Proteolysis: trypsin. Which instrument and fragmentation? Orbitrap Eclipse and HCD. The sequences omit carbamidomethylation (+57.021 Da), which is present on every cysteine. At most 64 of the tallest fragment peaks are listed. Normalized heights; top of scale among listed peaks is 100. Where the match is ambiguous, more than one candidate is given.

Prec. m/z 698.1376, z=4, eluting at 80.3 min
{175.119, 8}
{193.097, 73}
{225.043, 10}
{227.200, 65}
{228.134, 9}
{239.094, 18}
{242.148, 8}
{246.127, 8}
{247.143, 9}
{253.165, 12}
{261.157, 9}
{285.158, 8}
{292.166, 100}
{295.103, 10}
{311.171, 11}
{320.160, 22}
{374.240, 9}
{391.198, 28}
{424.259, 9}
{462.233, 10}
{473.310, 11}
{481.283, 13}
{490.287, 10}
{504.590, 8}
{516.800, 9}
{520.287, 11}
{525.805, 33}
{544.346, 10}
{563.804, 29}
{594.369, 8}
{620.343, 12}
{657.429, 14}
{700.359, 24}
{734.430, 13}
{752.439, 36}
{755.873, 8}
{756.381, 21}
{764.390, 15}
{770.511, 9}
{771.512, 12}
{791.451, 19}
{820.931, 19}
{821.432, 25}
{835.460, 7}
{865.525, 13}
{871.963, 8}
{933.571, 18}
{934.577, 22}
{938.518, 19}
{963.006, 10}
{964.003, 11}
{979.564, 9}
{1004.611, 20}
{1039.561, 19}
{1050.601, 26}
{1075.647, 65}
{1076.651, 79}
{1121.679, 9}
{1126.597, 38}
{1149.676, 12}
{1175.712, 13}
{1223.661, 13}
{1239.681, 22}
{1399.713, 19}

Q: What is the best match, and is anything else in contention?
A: {"LRPNLGTLNAVLQCISTFGNFKVAR": "99%"}

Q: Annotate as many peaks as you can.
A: 175.12 (y1), 734.43 (y6), 791.45 (y7), 938.52 (y8), 1039.56 (y9), 520.29 (y9++), 1126.60 (y10), 563.80 (y10++), 1239.68 (y11), 620.34 (y11++), 1399.71 (y12), 700.36 (y12++), 764.39 (y13++), 820.93 (y14++), 963.01 (y17++), 481.28 (b4), 594.37 (b5), 752.44 (b7), 865.53 (b8), 979.56 (b9), 490.29 (b9++), 1050.60 (b10), 525.81 (b10++), 1149.68 (b11), 755.87 (y13-NH3++), 253.17 (b2-NH3), 424.26 (b8-H2O++), 516.80 (b10-H2O++), 1121.68 (a11), 285.16 (internal NLG), 821.43 (y14++ isotope)

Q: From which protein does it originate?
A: Small ribosomal subunit protein mS39 (Ptcd3, A1Z9A8), residues 297 to 321.

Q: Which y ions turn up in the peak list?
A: y1, y6, y7, y8, y9, y10, y11, y12, y13, y14 and y17.

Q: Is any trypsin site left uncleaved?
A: Number missed: 1, directly after K22.

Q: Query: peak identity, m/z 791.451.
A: m/z 791.451, ion y7, the last 7 residues (GNFKVAR), charge 1+.